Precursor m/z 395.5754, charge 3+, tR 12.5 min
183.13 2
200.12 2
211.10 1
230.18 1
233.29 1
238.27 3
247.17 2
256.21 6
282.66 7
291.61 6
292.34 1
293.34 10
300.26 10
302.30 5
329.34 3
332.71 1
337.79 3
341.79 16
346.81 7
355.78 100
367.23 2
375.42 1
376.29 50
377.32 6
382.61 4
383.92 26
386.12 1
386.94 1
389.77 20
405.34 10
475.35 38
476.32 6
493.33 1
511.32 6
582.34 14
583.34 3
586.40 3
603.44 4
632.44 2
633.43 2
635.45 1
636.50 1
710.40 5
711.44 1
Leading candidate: [TMT6plex]-HGSAQVK[TMT6plex]
Est. probability: 98%
Competing matches: none close
Elemental formula: C46[13C]8H91N13[15N]2O14
Theoretical neutral mass: 1183.7079 Da
Precursor error: -3.0 ppm
Share of listed intensity explained: 76%
Cleavages seen: 4 of 6
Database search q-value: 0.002
Precursor neutral mass: 1183.704 Da
Cleavage: one end was not made by the enzyme
Order not fixed by the main ion series: H1-S3
Interpreted peaks:
- y1, 376.29
- y2, 475.35
- y2++, 238.27
- y3, 603.44
- y3++, 302.30
- y4++, 337.79
- b3, 511.32
- b3++, 256.21
- b4, 582.34
- b4++, 291.61
- b5, 710.40
- b5++, 355.78
- b6++, 405.34
- y3-NH3, 586.40
- b4-H2O++, 282.66
- b5-H2O++, 346.81
- parent-H2O+++, 389.77
- y1 isotope, 377.32
- y2 isotope, 476.32
- b4 isotope, 583.34
- b5 isotope, 711.44

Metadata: The sample was prepared from Mus musculus. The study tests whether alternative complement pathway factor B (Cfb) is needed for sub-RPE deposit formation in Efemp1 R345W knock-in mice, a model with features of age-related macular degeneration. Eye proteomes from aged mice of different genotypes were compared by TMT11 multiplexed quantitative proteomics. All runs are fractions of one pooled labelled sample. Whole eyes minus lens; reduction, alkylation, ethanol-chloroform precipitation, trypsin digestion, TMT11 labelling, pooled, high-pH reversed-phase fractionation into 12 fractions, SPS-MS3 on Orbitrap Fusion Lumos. Digestion protease: trypsin. Tandem mass spectra were obtained on Orbitrap Fusion Lumos by means of CID fragmentation. Fragments were measured at unit resolution, so match them within 0.5 m/z.